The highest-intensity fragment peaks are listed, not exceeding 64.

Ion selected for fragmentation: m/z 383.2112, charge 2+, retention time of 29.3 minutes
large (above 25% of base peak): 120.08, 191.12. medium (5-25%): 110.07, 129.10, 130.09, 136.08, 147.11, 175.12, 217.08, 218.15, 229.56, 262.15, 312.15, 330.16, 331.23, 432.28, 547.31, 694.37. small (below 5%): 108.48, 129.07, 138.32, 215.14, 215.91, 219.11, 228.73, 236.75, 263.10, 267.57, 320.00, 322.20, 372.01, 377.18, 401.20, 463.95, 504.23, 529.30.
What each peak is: y1 +K 147.11, y2 +A 218.15, y3 +L 331.23, y4 +T 432.28, y5 +D 547.31, y6 +F 694.37, b2 +AF 219.11, y1-H2O 129.10, y1-NH3 130.09, y5-H2O 529.30, a2 191.12, int TL 215.14, int DT 217.08, int FD 263.10, int DTL-H2O 312.15, int DTL 330.16, int DTLA 401.20, imm. F 120.08
Candidate: AFDTLAK
Match confidence: 99%
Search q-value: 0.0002
Order not fixed by the main ion series: none

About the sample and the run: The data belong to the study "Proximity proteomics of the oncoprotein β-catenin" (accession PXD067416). Species of origin: Homo sapiens. Recorded for this sample: strain: HEK293T; material: cells, streptavidin pull-down of biotinylated proteins; treatment: biotin; dose: 500 µM biotin; time: 3 h biotin labelling; medium: DMEM with 10% fetal bovine serum. Digestion was done with trypsin. The fragmentation method was HCD, and the measurements were made on LTQ Orbitrap Velos.